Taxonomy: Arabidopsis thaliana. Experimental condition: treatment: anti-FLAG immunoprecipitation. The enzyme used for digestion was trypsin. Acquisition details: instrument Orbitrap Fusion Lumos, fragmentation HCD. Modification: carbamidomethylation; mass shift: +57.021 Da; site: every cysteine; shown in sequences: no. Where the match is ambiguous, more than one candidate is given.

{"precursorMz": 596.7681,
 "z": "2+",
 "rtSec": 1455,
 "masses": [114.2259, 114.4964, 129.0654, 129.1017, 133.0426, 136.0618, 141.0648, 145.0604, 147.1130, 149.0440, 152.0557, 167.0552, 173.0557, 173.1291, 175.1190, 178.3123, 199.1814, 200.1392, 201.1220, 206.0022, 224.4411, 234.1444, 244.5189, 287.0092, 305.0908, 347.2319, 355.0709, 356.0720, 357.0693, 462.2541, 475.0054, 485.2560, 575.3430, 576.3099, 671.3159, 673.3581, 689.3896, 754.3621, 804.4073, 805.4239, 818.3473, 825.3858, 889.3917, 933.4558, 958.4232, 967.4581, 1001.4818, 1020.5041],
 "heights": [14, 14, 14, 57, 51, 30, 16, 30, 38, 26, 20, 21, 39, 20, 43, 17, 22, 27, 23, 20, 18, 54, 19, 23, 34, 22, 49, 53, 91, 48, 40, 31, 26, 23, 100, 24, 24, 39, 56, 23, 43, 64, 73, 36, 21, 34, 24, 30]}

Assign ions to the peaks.
y1-H2O at 129.1017, a2 at 145.0604, y1 at 147.1130, b2 at 173.0557, y2 at 234.1444, y3 at 347.2319, y4 at 462.2541, y5 at 575.3430, y6 at 689.3896, y7 at 804.4073, y8 at 933.4558, y9 at 1020.5041

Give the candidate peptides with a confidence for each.
1) DGSEDNLDLSK (99%)

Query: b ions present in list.
b2.

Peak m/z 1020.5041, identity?
That's y9 at m/z 1020.5041, in other words the last 9 residues (SEDNLDLSK), charge 1+.

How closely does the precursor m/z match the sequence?
Since the calculated m/z is 596.7700, the error works out to -3.2 ppm.